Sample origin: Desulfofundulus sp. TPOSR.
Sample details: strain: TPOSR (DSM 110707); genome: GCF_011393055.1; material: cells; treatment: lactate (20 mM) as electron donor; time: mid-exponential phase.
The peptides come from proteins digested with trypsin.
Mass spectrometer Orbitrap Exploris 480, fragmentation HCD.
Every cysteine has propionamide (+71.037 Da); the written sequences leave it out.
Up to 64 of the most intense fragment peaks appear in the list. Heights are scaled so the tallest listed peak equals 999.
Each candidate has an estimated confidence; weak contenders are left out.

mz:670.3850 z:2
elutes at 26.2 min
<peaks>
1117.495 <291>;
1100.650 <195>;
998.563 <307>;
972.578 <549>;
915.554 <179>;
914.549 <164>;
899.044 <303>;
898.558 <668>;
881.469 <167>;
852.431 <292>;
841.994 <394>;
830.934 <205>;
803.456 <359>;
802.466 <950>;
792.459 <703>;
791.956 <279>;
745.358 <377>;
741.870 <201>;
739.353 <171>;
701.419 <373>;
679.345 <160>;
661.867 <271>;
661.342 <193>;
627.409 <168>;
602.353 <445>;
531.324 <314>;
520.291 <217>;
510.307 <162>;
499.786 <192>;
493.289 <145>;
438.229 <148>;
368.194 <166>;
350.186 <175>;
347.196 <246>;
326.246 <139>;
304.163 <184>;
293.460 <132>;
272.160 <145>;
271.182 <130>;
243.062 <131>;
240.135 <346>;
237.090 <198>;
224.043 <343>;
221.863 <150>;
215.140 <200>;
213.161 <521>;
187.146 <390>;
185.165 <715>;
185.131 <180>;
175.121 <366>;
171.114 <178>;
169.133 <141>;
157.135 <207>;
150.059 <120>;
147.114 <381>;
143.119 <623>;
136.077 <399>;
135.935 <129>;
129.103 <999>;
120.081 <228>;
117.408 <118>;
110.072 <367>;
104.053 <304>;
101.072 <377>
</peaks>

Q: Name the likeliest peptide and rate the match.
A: (-17.03)-QKQGLTVAALAEK
Certainty: 0.99

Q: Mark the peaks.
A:
* 129.10 = y1-H2O+
* 802.47 = y8+
* 972.58 = y10+
* 602.35 = y6+
* 147.11 = y1+
* 101.07 = immonium Q
* 701.42 = y7+
* 240.14 = b2+
* 531.32 = y5+
* 661.87 = p-NH3++
* 347.20 = y3+
* 520.29 = b5-H2O+
* 1100.65 = y11+
* 915.55 = y9+
* 350.19 = b3-H2O+
* 368.19 = b3+
* 272.16 = GLT internal

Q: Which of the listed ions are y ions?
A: y1, y3, y5, y6, y7, y8, y9, y10 and y11.

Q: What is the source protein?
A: Predicted transcription factor, homolog of eukaryotic MBF1 (SAMN02745219_02118, A0A1M6HVD3, Desulfofundulus thermosubterraneus), residues 147 to 159.

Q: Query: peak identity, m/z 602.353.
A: The ion at m/z 602.353 is y6+, corresponding to the last 6 residues (AALAEK), charge 1+.

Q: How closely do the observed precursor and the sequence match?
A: The calculated value is m/z 670.3826, and the resulting error is +3.5 ppm.